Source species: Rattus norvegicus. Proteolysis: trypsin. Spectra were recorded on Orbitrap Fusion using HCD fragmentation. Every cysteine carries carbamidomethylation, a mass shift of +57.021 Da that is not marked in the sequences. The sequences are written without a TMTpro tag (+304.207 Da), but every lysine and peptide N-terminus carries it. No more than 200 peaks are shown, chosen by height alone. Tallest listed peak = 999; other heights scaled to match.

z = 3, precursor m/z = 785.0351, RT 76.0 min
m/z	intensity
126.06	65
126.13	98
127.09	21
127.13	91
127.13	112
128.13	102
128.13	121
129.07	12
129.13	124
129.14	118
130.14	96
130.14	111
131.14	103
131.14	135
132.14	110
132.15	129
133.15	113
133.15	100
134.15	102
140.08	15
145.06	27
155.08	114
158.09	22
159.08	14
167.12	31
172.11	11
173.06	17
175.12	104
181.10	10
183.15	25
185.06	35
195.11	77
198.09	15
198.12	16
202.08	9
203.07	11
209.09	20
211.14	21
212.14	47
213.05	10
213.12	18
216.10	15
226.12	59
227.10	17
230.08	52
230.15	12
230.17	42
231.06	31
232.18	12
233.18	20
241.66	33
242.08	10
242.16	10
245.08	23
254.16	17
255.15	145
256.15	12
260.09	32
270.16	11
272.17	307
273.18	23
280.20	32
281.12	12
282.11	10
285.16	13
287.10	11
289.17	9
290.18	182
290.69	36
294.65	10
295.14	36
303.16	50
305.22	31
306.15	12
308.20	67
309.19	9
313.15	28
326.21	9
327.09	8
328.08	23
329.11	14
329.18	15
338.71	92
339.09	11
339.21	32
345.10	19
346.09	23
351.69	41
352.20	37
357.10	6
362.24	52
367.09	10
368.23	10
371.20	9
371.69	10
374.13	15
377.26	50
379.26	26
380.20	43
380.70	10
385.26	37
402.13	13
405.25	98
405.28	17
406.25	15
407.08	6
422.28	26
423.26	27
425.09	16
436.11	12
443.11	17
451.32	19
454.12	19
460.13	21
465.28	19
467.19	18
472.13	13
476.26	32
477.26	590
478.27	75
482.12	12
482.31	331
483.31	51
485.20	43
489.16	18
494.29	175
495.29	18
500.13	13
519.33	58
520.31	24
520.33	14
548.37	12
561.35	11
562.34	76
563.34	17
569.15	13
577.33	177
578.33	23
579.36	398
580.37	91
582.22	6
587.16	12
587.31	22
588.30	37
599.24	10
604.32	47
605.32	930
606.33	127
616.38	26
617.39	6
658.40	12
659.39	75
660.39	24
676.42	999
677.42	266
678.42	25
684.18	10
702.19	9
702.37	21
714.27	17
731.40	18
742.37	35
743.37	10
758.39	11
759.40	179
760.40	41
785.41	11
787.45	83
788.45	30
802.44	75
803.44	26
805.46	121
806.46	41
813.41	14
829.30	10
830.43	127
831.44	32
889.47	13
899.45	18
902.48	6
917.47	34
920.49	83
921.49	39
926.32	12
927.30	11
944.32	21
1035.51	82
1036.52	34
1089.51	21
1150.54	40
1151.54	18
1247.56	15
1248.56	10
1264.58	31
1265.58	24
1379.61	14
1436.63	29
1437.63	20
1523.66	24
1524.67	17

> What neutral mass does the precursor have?
M = (m/z − 1.00728) × 3 = 2352.083 Da.

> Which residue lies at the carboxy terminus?
That is arginine (R).

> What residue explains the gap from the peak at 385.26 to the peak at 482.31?
Gap: 97.05 | Match: proline (P) | Residue mass: 97.05

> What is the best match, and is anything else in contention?
1) GDQPGASGDNDDDEPPPLPR 99%

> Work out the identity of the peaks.
676.42 y6, 605.32 b3, 477.26 b2, 579.36 y5, 482.31 y4, 272.17 y2, 677.42 y6 13C, 290.18 y5^2, 759.40 b5, 577.33 a3, 255.15 y2-NH3, 131.14 tag reporter, 132.15 tag reporter, 606.33 b3 13C, 830.43 b6, 129.13 tag reporter, 128.13 tag reporter, 805.46 y7, 129.14 tag reporter, 155.08 internal PG, 133.15 tag reporter, 127.13 tag reporter, 130.14 tag reporter, 132.14 tag reporter, 175.12 y1, 131.14 tag reporter, 134.15 tag reporter, 128.13 tag reporter, 133.15 tag reporter, 126.13 tag reporter, 405.25 internal PPPL, 130.14 tag reporter, 338.71 y6^2, 580.37 y5 13C, 127.13 tag reporter, 787.45 y7-H2O, 920.49 y8, 1035.51 y9, 195.11 internal PP, 562.34 y5-NH3, 802.44 a6, 478.27 b2 13C, 659.39 y6-NH3, 308.20 internal PPL, 226.12 internal QP, 230.08 internal DN, 362.24 b1, 483.31 y4 13C, 485.20 internal PGASGD, 760.40 b5 13C, 806.46 y7 13C, 1150.54 y10, 921.49 y8 13C, 588.30 b3-NH3, 385.26 y3, 290.69 y5^2 13C, 742.37 b5-NH3, 1036.52 y9 13C, 917.47 b7, 241.66 y4^2, 831.44 b6 13C, 339.21 y6^2 13C, 260.09 internal SGD, 1264.58 y11, 305.22 whole tag, 231.06 internal DD, 167.12 internal PP-CO, 788.45 y7-H2O 13C, 1436.63 y13, 313.15 internal PGAS, 145.06 internal SG, 803.44 a6 13C, 678.42 y6 13C2, 183.15 internal PL-CO, 1265.58 y11 13C, 660.39 y6-NH3 13C, 1523.66 y14, 273.18 y2 13C, 578.33 a3 13C, 245.08 internal DE, 346.09 internal DDD, 587.31 b3-H2O, 158.09 y1-NH3, 1089.51 b9, 211.14 internal PL, 127.09 internal PG-CO, 460.13 internal DNDD, 702.37 b4, 1437.63 y13 13C, 209.09 internal EP-H2O, 465.28 y4-NH3, 345.10 internal DND, 899.45 b7-H2O, 731.40 a5, 1151.54 y10 13C, 227.10 internal EP, 173.06 internal GD, 254.16 y2-H2O, 563.34 y5-NH3 13C, 1524.67 y14 13C, 198.12 internal QP-CO, 406.25 internal PPPL 13C, 374.13 internal SGDN, 1247.56 y11-NH3, 198.09 internal GAS-H2O, 216.10 internal GAS, 813.41 b6-NH3, 159.08 internal AS, 1379.61 y12, 889.47 a7, 402.13 internal GDND, 129.07 internal GA, 256.15 y2-NH3 13C, 287.10 internal GDN, 203.07 internal DD-CO, 242.08 internal SGD-H2O, 242.16 y4^2 13C, 1248.56 y11-NH3 13C, 743.37 b5-NH3 13C, 368.23 y3-NH3, 202.08 internal DN-CO, 902.48 y8-H2O

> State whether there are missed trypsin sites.
No, none.